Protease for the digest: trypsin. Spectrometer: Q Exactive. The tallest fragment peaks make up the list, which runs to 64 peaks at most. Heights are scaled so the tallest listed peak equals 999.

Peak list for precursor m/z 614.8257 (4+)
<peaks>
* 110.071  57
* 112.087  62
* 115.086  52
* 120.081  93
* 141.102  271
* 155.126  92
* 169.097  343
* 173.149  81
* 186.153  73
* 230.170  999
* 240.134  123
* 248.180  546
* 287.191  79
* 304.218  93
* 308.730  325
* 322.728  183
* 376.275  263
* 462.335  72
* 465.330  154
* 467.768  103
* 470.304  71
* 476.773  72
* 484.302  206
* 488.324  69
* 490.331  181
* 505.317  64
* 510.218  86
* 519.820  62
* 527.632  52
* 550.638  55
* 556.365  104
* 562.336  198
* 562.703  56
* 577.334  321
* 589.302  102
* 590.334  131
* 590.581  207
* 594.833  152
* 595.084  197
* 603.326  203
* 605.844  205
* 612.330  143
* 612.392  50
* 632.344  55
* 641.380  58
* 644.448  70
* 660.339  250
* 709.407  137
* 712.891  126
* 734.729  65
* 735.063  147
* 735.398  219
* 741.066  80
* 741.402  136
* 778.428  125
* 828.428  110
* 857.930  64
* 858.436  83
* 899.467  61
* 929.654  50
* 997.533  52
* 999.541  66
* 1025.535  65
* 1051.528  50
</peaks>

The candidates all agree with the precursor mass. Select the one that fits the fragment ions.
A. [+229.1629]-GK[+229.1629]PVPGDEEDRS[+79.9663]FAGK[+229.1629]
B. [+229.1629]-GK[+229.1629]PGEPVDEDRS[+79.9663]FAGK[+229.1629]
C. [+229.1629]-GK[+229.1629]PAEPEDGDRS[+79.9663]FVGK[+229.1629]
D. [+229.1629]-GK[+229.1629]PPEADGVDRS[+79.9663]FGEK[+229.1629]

Candidate D.

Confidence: very strong
Interpreted peaks:
m/z 230.17: cleaved tag
m/z 577.33: b7++
m/z 376.28: y1
m/z 590.58: precursor-H3PO4++++ isotope
m/z 484.30: b5++
m/z 605.84: b8++
m/z 603.33: y9-H3PO4++
m/z 562.34: y3
m/z 322.73: b2++
m/z 709.41: y4
m/z 590.33: precursor-H3PO4++++
m/z 712.89: b10++
m/z 778.43: y5-H3PO4
m/z 467.77: y6-H3PO4++
m/z 120.08: immonium F
m/z 510.22: internal-PPEAD
m/z 858.44: y14-H3PO4++ isotope
m/z 287.19: b1
m/z 644.45: b2
m/z 505.32: y2
m/z 857.93: y14-H3PO4++
m/z 519.82: b6++
m/z 112.09: immonium R-NH3
m/z 527.63: b11+++